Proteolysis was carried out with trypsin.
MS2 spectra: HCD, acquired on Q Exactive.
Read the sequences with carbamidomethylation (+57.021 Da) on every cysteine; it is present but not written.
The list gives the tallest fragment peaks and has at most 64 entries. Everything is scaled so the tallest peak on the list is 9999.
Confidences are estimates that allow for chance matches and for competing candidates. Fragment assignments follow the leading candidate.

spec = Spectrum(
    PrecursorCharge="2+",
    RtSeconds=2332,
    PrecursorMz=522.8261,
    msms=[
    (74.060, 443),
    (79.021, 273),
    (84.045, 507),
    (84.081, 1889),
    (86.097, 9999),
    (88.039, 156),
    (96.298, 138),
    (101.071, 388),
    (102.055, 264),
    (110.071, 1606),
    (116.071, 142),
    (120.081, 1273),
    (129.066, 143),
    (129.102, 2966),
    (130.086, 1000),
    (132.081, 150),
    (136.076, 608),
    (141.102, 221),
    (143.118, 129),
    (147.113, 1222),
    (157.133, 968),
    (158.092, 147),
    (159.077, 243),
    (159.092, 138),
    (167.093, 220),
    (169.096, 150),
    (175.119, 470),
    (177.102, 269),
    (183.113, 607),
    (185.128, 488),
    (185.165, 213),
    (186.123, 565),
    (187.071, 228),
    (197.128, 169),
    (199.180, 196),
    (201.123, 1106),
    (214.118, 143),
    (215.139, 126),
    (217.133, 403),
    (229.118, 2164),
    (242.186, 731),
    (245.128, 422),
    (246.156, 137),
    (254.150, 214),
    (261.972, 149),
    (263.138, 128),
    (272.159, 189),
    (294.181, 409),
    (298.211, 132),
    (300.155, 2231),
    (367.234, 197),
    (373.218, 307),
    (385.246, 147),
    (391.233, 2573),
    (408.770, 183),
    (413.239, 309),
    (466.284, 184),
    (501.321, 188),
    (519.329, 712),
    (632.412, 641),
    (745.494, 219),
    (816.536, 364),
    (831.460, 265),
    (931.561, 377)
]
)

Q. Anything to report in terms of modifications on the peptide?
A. No, none.

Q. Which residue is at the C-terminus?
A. Lysine (K).

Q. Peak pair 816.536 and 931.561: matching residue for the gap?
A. That is a gap of 115.025, so it matches aspartate (D) (residue mass 115.027).

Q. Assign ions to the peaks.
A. 147.113 y1 +K | 294.181 y2 +F | 391.233 y3 +P | 519.329 y4 +K | 632.412 y5 +I | 745.494 y6 +I | 816.536 y7 +A | 408.770 y7++ | 931.561 y8 +D | 466.284 y8++ | 229.118 b2 +ID | 300.155 b3 +A | 413.239 b4 +I | 129.102 y1-H2O | 130.086 y1-NH3 | 501.321 y4-H2O | 367.234 b7-H2O++ | 201.123 a2 | 272.159 a3 | 385.246 a4 | 157.133 AI-CO internal | 159.077 DA-CO internal | 185.128 AI internal | 187.071 DA internal | 217.133 PF-CO internal | 242.186 IK internal | 245.128 PF internal | 298.211 AII internal | 84.081 immonium K-NH3 | 86.097 immonium L/I | 88.039 immonium D | 120.081 immonium F

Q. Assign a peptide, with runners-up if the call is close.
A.
#1 IDAIIKPFK (prob. 0.99)

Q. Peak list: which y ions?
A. y1, y2, y3, y4, y5, y6, y7 and y8.

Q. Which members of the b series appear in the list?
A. b2, b3 and b4.